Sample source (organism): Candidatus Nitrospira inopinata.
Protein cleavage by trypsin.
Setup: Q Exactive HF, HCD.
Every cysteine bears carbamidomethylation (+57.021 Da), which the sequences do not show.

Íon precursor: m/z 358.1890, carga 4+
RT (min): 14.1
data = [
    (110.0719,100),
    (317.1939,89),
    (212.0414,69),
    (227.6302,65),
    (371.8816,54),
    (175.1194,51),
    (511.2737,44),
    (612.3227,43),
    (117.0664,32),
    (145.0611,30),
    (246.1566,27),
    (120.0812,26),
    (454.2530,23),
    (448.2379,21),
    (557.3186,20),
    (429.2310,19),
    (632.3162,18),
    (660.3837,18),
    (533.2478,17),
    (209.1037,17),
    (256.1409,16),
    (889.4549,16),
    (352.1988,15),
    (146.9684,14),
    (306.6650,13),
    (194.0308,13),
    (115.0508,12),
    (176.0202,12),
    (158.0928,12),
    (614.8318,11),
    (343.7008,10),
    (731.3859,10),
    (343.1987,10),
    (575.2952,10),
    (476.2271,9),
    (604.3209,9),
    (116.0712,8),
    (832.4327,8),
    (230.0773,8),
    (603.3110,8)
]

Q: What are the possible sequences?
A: SGGDFRVVTGHAAR - 99%

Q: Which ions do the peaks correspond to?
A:
175.1194: y1 +R
246.1566: y2 +A
317.1939: y3 +A
454.2530: y4 +H
227.6302: y4(2+)
511.2737: y5 +G
256.1409: y5(2+)
612.3227: y6 +T
306.6650: y6(2+)
557.3186: y10(2+)
371.8816: y10(3+)
614.8318: y11(2+) +D
429.2310: y12(3+) +G
448.2379: y13(3+) +G
145.0611: b2 +SG
158.0928: y1-NH3
117.0664: a2
115.0508: int(GG)
209.1037: int(HA)
230.0773: int(GGD)
476.2271: int(GDFR)
110.0719: imm. H
120.0812: imm. F

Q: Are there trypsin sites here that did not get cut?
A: 1: after R6.